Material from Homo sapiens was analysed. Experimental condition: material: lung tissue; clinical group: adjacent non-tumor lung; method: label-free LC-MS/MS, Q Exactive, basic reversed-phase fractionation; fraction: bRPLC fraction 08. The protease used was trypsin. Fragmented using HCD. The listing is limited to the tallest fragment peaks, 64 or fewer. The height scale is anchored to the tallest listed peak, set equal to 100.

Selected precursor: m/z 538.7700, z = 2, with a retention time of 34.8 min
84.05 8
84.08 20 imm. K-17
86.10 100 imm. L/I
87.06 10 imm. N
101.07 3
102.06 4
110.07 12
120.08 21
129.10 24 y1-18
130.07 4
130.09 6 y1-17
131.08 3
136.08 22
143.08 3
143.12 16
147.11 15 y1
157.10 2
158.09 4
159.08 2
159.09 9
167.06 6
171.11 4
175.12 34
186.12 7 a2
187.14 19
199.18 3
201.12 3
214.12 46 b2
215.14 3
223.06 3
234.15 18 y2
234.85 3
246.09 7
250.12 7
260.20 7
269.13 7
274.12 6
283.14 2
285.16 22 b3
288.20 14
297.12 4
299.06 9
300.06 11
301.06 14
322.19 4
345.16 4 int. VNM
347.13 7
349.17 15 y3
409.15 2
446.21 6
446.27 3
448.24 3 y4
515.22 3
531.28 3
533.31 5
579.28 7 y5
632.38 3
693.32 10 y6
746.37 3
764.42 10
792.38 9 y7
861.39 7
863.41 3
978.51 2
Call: [+43.0058]-GLAVNMVDSK
How sure: 0.90
Mods: carbamylation on the N-terminus
Molecular formula: C44H77N13O16S
Calculated mass: 1075.5332 Da
Error: -7.2 ppm
Backbone bonds with an ion: 8 of 9
Observed mass: 1075.525 Da
Stretches of unproven order: G1-L2